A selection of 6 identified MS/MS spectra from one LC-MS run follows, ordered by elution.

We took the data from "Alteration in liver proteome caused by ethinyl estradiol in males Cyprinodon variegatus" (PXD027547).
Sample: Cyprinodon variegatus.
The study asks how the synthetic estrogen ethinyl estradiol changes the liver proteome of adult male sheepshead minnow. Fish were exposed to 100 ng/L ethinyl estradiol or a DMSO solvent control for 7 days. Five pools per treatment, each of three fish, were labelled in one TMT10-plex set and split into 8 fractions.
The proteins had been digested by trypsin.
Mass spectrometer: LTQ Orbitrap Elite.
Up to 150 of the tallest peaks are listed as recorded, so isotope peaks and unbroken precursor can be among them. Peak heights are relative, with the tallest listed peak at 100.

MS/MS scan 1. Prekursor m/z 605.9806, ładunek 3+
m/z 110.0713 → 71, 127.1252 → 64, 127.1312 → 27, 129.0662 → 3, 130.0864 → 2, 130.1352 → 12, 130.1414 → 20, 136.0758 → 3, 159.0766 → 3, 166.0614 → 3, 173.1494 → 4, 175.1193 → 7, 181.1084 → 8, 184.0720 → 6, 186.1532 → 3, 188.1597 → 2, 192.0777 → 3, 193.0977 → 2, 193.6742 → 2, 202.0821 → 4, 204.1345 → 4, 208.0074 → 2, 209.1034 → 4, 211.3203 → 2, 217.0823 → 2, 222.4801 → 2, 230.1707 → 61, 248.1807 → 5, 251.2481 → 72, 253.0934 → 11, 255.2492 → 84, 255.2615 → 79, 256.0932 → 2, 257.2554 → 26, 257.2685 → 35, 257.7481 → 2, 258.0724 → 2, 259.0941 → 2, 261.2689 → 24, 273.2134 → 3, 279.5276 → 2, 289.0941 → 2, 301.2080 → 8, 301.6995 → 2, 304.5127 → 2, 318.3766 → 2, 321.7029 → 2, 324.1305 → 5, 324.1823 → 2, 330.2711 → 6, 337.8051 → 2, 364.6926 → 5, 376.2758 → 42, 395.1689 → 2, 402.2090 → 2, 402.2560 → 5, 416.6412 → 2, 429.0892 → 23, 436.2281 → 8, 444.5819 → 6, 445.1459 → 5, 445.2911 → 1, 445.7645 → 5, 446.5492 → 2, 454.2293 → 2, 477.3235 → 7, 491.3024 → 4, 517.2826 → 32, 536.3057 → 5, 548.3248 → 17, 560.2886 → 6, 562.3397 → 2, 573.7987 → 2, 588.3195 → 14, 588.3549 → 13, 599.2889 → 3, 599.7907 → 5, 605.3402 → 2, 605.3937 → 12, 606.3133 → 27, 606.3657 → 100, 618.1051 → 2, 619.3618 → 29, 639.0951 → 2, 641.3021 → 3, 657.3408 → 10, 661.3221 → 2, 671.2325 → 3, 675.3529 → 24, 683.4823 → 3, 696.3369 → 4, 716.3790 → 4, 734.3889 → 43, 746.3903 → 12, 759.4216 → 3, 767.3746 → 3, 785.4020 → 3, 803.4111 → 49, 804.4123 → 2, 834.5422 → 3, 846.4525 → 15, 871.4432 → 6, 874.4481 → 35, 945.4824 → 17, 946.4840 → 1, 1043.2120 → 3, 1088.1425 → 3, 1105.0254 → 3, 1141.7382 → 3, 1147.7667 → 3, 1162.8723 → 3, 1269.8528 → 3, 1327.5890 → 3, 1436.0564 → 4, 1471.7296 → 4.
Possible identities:
1. [TMT6plex]-ATDASAGAAHDAGDK[TMT6plex]: 99%
Fragment matches: 110.0713 imm H, 127.1252 tag reporter, 127.1312 tag reporter, 130.1352 tag reporter, 130.1414 tag reporter, 230.1707 intact tag, 273.2134 a1, 301.2080 b1, 324.1305 internal AHD, 376.2758 y1, 395.1689 internal AAHD, 402.2560 b2, 436.2281 y6 2+, 491.3024 y2, 517.2826 b3, 548.3248 y3, 588.3195 b4, 599.2889 b11 2+, 619.3618 y4, 657.3408 b5-H2O, 675.3529 b5, 716.3790 y5-H2O, 734.3889 y5, 746.3903 b6, 785.4020 b7-H2O, 803.4111 b7, 804.4123 b7 M+1, 846.4525 a8, 871.4432 y6, 874.4481 b8, 945.4824 b9, 946.4840 b9 M+1

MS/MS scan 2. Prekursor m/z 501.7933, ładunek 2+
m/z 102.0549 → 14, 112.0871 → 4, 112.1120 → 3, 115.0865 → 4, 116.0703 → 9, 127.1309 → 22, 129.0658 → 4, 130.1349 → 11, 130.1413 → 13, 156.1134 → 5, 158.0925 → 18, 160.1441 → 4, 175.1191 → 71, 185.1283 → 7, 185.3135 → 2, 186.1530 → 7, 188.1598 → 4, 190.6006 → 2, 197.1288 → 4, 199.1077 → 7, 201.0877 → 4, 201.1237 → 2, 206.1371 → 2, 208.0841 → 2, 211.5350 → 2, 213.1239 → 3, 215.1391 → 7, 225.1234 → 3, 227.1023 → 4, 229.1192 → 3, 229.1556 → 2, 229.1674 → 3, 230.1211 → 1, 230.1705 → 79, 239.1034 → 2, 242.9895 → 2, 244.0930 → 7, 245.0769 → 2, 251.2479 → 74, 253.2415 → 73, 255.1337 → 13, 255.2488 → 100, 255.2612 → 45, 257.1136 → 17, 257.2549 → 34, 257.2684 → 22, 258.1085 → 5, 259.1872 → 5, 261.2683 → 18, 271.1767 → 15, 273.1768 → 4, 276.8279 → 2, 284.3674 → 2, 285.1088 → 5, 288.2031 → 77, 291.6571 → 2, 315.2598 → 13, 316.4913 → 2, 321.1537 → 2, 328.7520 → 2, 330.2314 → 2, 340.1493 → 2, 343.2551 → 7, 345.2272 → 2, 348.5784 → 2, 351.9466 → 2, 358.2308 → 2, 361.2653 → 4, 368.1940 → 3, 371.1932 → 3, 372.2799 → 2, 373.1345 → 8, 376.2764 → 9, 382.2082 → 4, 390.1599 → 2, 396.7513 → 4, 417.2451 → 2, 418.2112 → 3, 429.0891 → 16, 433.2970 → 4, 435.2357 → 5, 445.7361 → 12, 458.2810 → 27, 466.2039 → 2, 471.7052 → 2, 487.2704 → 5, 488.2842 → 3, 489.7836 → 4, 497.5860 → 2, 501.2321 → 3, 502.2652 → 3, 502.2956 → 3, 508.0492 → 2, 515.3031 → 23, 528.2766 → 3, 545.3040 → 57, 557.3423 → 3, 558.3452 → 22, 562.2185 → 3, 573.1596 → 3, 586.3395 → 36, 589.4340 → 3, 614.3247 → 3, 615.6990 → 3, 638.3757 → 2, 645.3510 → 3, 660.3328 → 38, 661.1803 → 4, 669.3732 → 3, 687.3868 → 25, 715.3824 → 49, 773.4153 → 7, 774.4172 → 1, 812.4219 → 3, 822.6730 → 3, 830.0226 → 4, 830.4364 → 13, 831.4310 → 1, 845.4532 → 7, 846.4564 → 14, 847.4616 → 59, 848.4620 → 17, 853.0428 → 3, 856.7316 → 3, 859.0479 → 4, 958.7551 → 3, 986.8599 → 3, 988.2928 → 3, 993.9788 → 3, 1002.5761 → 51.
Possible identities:
1. [TMT6plex]-IDGAEIR: 98%
Fragment matches: 102.0549 imm E, 112.0871 imm R-NH3, 127.1309 tag reporter, 130.1349 tag reporter, 130.1413 tag reporter, 158.0925 y1-NH3, 175.1191 y1, 230.1705 intact tag, 244.0930 internal DGA, 258.1085 internal GAE, 271.1767 y2-NH3, 288.2031 y2, 315.2598 a1, 343.2551 b1, 371.1932 internal GAEI, 373.1345 internal DGAE, 417.2451 y3, 458.2810 b2, 488.2842 y4, 515.3031 b3, 528.2766 y5-NH3, 545.3040 y5, 558.3452 a4, 586.3395 b4, 660.3328 y6, 687.3868 a5, 715.3824 b5, 1002.5761 precursor

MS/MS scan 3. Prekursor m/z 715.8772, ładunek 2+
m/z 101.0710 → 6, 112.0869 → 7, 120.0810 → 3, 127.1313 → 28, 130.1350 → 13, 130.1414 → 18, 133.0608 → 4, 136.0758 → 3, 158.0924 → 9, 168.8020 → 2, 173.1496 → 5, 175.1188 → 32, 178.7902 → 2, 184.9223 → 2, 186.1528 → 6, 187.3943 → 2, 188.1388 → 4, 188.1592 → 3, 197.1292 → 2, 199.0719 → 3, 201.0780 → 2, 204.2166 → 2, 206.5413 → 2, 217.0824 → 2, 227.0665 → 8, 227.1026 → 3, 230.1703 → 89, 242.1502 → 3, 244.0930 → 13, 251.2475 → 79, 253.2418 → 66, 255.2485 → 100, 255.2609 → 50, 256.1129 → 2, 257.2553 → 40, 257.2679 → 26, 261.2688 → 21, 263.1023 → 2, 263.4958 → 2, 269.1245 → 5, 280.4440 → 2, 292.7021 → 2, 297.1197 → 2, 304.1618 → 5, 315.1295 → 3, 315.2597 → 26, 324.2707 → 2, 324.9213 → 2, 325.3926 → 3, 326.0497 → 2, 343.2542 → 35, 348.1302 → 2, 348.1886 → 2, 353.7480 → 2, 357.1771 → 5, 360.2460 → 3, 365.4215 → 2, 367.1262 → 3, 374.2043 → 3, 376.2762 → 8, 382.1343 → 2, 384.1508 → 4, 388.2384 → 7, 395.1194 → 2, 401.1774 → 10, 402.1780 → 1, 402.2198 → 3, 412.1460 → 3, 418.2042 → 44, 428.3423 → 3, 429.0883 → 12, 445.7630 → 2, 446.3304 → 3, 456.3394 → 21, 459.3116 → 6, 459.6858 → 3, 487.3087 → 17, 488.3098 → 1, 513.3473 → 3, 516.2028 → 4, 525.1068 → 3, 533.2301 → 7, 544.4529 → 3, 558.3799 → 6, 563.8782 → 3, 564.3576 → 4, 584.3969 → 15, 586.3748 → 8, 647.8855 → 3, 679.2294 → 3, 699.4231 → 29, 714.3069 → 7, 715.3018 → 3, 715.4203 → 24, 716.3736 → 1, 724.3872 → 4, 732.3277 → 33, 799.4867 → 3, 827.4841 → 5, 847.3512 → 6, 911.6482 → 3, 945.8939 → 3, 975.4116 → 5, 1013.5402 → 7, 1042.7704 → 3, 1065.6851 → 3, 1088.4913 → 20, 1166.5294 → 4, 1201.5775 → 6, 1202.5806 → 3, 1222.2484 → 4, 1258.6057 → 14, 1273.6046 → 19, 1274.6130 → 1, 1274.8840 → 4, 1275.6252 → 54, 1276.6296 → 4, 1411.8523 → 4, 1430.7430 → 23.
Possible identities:
1. [TMT6plex]-LLQDQADNER: 99%
Fragment matches: 101.0710 imm Q, 112.0869 imm R-NH3, 127.1313 tag reporter, 130.1350 tag reporter, 130.1414 tag reporter, 158.0924 y1-NH3, 175.1188 y1, 230.1703 intact tag, 304.1618 y2, 315.1295 internal DQA, 315.2597 a1, 343.2542 b1, 357.1771 internal LQD, 401.1774 y3-NH3, 402.1780 y3-NH3 M+1, 418.2042 y3, 428.3423 a2, 456.3394 b2, 516.2028 y4-NH3, 533.2301 y4, 584.3969 b3, 699.4231 b4, 732.3277 y6, 799.4867 a5, 827.4841 b5, 847.3512 y7, 975.4116 y8, 1013.5402 b7, 1088.4913 y9, 1430.7430 precursor

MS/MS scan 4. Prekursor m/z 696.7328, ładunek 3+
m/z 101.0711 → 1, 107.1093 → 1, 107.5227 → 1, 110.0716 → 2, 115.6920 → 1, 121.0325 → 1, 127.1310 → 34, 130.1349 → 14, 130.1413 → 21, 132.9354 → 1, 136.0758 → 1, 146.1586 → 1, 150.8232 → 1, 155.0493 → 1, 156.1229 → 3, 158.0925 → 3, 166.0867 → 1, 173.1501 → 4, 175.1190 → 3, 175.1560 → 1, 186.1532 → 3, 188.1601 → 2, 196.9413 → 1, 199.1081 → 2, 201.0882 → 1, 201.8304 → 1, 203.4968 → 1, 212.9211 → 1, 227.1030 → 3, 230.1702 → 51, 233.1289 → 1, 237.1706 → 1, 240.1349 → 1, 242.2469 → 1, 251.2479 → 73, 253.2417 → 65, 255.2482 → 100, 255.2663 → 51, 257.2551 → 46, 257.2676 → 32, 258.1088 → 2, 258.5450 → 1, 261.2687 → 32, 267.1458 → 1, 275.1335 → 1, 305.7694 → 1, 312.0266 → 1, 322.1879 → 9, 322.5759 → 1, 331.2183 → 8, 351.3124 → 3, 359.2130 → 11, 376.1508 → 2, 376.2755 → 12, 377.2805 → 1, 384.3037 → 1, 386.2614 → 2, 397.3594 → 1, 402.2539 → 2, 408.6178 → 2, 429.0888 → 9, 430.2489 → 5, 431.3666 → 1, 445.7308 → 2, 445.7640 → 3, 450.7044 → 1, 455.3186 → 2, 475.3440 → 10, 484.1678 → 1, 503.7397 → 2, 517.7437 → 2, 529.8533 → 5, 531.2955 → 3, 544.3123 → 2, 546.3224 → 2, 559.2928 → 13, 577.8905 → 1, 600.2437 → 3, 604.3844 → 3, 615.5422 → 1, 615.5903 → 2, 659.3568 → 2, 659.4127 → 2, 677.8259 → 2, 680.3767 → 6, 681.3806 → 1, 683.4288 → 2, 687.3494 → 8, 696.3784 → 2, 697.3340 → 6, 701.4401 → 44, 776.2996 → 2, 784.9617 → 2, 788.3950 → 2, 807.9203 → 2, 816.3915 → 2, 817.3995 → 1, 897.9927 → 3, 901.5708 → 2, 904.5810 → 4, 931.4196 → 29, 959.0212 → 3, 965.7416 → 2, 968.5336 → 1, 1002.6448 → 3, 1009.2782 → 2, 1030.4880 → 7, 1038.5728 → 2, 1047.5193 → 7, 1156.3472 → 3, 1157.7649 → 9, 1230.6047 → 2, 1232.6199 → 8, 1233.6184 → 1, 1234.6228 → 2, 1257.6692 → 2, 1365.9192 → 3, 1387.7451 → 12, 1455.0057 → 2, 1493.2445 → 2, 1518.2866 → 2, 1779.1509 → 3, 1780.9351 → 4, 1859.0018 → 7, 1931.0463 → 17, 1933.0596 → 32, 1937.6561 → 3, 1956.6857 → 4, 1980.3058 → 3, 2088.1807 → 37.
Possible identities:
1. [TMT6plex]-EAEQEDVK[TMT6plex]PEVK[TMT6plex]: 99%
Fragment matches: 101.0711 imm Q, 127.1310 tag reporter, 130.1349 tag reporter, 130.1413 tag reporter, 230.1702 intact tag, 331.2183 a1, 359.2130 b1, 376.2755 y1, 377.2805 y1 M+1, 402.2539 a2, 430.2489 b2, 475.3440 y2, 529.8533 y5 2+, 531.2955 a3, 559.2928 b3, 604.3844 y3, 659.3568 a4, 683.4288 y4-H2O, 687.3494 b4, 701.4401 y4, 788.3950 a5, 816.3915 b5, 817.3995 b5 M+1, 931.4196 b6, 1030.4880 b7, 1157.7649 y6, 1387.7451 b8, 2088.1807 precursor

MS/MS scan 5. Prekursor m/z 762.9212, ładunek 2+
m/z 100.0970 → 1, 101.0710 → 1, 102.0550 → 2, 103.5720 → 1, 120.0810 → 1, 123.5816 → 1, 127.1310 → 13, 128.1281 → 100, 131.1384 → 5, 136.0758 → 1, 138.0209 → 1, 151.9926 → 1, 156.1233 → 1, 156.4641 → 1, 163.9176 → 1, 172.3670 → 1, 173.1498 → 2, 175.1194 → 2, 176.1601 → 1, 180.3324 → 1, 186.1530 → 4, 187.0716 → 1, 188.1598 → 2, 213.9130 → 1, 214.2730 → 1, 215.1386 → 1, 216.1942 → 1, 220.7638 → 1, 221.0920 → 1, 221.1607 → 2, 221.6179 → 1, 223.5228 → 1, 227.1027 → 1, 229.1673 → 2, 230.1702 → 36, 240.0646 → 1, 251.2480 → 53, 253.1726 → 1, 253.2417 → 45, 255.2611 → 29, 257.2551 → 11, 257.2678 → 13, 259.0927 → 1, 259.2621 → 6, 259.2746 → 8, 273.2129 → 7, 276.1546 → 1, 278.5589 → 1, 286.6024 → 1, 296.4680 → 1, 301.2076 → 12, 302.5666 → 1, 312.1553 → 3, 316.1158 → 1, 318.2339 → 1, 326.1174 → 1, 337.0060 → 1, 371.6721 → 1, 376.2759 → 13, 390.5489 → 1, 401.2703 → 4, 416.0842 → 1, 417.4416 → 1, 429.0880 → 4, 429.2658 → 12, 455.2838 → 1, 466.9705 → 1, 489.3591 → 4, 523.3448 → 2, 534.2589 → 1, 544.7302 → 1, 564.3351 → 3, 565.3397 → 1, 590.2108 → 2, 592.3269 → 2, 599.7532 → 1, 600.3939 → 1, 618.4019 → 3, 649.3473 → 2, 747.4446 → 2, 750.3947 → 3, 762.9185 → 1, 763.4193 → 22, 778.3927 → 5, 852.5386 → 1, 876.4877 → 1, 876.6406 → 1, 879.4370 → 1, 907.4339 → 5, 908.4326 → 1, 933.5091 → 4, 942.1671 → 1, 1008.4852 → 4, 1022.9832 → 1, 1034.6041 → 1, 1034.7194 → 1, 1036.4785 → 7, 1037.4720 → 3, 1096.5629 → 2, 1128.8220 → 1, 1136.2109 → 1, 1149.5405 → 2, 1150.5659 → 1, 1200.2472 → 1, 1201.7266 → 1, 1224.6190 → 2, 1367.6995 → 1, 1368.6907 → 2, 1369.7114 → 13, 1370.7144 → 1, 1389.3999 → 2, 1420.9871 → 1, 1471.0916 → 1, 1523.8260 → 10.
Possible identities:
1. [TMT6plex]-AQYGEEEIK[TMT6plex]: 99%
Fragment matches: 101.0710 imm Q, 102.0550 imm E, 127.1310 tag reporter, 128.1281 tag reporter, 131.1384 tag reporter, 136.0758 imm Y, 230.1702 intact tag, 273.2129 a1, 301.2076 b1, 316.1158 internal GEE, 376.2759 y1, 401.2703 a2, 429.2658 b2, 489.3591 y2, 564.3351 a3, 565.3397 a3 M+1, 592.3269 b3, 600.3939 y3-H2O, 618.4019 y3, 649.3473 b4, 747.4446 y4, 750.3947 a5, 762.9185 precursor 2+, 778.3927 b5, 876.4877 y5, 879.4370 a6, 907.4339 b6, 908.4326 b6 M+1, 933.5091 y6, 1008.4852 a7, 1036.4785 b7, 1096.5629 y7, 1224.6190 y8

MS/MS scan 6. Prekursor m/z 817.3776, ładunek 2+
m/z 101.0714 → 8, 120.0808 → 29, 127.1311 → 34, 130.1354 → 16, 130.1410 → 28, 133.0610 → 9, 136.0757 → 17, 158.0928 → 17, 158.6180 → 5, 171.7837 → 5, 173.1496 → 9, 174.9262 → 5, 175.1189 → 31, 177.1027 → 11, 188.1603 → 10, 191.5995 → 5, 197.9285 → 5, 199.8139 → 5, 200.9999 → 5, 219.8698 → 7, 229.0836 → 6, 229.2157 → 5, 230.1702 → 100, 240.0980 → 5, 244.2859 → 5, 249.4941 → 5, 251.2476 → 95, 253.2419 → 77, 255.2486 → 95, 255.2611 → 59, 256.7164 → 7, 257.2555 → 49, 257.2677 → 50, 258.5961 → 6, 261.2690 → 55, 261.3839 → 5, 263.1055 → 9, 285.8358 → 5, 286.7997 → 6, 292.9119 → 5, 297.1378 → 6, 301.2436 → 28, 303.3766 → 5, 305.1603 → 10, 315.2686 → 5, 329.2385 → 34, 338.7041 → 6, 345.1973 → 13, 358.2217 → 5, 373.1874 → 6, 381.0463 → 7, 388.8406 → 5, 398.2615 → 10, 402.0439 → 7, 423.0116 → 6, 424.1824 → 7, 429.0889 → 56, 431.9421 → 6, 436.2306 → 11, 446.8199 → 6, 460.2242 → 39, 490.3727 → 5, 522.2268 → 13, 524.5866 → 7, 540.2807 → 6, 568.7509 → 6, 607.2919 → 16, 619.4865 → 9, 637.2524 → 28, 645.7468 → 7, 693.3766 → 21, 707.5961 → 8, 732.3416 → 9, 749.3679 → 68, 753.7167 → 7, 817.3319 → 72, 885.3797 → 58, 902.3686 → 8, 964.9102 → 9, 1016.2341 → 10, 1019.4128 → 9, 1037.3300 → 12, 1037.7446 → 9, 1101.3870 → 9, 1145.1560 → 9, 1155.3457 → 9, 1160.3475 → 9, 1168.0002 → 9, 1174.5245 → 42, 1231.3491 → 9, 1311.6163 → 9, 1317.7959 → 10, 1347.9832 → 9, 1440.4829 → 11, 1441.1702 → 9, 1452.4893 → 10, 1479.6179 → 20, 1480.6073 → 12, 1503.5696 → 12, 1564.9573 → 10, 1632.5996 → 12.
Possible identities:
1. [TMT6plex]-DDFYDQQGGGFR: 99%
Fragment matches: 101.0714 imm Q, 120.0808 imm F, 127.1311 tag reporter, 130.1354 tag reporter, 130.1410 tag reporter, 136.0757 imm Y, 158.0928 y1-NH3, 175.1189 y1, 230.1702 intact tag, 305.1603 y2-NH3, 345.1973 b1, 436.2306 y4, 460.2242 b2, 607.2919 b3, 732.3416 y7-NH3, 749.3679 y7, 885.3797 b5, 1174.5245 y10